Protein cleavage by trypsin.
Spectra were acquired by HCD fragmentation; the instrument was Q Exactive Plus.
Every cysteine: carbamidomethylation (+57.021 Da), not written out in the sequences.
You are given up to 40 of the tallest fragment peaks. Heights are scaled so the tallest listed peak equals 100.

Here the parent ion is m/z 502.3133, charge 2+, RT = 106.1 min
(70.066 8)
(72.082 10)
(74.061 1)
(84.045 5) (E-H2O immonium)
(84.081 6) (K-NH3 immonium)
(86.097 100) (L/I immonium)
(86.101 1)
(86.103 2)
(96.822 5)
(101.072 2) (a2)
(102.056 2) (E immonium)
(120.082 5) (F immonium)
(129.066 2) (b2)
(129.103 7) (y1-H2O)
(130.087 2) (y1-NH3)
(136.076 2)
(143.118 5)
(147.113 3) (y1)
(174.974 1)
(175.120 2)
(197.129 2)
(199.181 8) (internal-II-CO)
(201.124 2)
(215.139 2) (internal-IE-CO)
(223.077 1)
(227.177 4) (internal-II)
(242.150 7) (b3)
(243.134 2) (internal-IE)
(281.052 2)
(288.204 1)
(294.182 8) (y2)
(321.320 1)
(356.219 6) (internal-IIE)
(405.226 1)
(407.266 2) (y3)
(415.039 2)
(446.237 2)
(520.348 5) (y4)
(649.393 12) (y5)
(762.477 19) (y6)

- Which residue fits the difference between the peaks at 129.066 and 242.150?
  Gap 113.084: leucine or isoleucine (L/I), residue mass 113.084.

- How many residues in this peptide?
  9 residues.

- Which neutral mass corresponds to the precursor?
  1002.612 Da, which is the difference m/z − 1.00728 multiplied by 2.

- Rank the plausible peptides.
  AGIIELLFK, probability 0.99

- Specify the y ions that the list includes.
  y1, y2, y3, y4, y5 and y6.

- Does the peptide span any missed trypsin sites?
  No missed cleavages.

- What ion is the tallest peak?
  mz=86.097; ion=L/I immonium; description=the immonium ion of leucine or isoleucine

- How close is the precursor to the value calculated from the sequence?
  Compared with the calculated m/z (502.3130), the error amounts to +0.7 ppm.